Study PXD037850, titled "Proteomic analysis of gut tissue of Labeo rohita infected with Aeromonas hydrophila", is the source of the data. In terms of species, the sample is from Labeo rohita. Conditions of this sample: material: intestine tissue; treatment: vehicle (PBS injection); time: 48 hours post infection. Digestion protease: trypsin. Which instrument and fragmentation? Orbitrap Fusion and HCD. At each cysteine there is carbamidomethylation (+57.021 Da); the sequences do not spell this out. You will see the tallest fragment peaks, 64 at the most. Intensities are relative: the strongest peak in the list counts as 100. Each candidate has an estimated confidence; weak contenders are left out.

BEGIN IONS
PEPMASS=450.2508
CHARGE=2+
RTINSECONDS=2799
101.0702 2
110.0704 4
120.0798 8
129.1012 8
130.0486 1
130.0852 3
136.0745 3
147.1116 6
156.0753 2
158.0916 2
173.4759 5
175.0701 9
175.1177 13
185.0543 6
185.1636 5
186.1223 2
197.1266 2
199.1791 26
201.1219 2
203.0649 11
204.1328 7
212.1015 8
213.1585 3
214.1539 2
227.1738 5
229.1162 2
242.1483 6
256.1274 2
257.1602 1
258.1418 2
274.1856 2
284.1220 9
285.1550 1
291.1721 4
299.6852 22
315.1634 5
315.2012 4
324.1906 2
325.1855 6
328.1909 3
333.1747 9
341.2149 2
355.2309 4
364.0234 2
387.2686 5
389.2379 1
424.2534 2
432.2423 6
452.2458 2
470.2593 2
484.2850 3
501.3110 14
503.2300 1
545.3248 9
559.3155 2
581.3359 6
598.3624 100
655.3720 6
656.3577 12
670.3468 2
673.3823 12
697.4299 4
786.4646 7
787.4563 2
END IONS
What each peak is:
158.0916	y1-17
175.0701	a2
175.1177	y1
185.0543	b2-18
185.1636	internal-LV-28
197.1266	internal-VP
203.0649	b2
212.1015	internal-PN
213.1585	internal-LV
257.1602	y2-17
274.1856	y2
284.1220	b3-18
291.1721	y5-17^2
299.6852	y5^2
325.1855	internal-PNL
387.2686	y3
424.2534	internal-VPNL
484.2850	y4-17
501.3110	y4
581.3359	y5-17
598.3624	y5
697.4299	y6
Proposed peptides:
#1 DSVPNLVR, high
Mods: none | Chemical formula: C38H66N12O13 | Calculated mass: 898.4872 Da | Error: -0.2 ppm | Intensity explained: 55% | Backbone bonds with an ion: 6 of 7 | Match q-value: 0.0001 | Species: Labeo rohita | Neutral mass: 898.487 Da
Further peaks fit a co-eluting peptide: IIQLVEGK (2+), giving y1 147.1116, y2 204.1328, b2 227.1738, y3 333.1747, b3 355.2309, y4 432.2423, y5 545.3248, y6 673.3823, y7 786.4646